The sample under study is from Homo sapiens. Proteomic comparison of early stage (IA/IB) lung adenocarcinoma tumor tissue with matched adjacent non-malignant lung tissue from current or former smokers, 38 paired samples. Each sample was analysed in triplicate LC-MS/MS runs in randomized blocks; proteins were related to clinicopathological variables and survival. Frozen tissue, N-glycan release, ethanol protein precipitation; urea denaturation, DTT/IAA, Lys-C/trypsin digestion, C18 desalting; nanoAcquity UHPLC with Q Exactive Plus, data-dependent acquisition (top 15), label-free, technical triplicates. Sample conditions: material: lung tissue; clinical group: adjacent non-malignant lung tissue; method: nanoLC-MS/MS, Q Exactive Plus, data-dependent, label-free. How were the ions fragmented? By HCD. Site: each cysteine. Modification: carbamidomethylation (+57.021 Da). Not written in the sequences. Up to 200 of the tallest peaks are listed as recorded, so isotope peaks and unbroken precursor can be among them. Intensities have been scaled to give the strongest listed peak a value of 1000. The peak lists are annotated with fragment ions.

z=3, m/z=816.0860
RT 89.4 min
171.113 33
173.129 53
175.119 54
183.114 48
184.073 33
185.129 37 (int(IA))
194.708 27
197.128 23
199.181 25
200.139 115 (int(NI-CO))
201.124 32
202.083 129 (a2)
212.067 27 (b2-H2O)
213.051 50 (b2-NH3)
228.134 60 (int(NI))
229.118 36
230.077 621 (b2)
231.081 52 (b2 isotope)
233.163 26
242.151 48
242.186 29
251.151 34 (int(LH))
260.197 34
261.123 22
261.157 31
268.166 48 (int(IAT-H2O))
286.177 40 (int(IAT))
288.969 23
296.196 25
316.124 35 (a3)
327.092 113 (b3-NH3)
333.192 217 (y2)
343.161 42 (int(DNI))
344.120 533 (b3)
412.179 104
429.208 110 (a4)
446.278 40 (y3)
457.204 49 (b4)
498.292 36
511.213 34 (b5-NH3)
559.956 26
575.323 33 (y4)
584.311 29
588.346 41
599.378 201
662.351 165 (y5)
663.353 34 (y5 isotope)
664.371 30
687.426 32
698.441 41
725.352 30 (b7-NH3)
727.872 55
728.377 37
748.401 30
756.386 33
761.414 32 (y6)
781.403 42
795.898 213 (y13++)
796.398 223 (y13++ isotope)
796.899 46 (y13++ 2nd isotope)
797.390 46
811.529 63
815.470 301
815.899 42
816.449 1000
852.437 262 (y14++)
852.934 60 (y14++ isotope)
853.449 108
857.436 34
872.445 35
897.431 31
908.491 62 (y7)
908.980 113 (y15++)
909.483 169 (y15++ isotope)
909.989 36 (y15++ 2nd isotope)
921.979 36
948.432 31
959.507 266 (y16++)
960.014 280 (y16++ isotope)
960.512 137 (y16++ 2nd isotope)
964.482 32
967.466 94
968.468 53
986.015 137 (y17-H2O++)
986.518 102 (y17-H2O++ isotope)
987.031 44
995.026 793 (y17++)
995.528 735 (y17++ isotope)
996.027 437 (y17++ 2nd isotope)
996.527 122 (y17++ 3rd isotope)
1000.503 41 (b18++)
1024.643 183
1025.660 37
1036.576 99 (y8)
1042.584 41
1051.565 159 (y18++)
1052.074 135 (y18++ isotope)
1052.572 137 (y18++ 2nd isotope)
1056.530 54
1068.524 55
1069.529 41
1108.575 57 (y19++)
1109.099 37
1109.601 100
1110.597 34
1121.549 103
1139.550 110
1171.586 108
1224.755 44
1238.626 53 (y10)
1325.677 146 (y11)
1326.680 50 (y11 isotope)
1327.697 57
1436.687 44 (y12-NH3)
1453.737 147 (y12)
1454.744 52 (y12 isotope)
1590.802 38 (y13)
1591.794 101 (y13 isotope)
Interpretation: NDNIATLLHQSSDKFVSELWK at M+1
Chance of being right: 0.90
Competing matches: none
PTMs: none
Theoretical neutral mass: 2444.2336 Da
Explained intensity: 65%
Source protein: Myosin-9 (MYH9, P35579)
Location: 593-613
Organism: Homo sapiens
Neutral mass: 2445.236 Da (M+1 peak)
Residues whose order the peaks leave open: N1-D2, S12-D13, W20-K21